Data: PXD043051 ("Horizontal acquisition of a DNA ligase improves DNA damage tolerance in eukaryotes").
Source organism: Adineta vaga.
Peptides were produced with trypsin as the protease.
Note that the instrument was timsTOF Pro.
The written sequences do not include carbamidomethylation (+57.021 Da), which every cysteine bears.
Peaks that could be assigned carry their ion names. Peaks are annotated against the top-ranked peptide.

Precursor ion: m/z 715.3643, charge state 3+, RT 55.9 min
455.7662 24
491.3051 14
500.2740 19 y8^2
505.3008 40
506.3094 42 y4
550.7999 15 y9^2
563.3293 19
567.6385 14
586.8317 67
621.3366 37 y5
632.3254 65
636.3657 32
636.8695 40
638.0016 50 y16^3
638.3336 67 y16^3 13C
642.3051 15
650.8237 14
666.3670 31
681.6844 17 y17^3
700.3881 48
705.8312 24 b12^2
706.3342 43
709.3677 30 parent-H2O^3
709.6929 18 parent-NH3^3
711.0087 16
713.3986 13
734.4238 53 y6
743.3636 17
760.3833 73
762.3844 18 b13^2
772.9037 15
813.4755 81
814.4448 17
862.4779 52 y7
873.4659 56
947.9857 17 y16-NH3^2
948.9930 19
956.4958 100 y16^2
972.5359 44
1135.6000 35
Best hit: TMPDRPAFQTHQLDFLAR (very likely, 90%)
Modifications: none
Molecular formula: C95H146N28O27S
Theoretical neutral mass: 2143.0633 Da
Precursor mass error: +3.6 ppm
Matched intensity: 40%
Cleavages seen: 8 of 17
Neutral mass: 2143.071 Da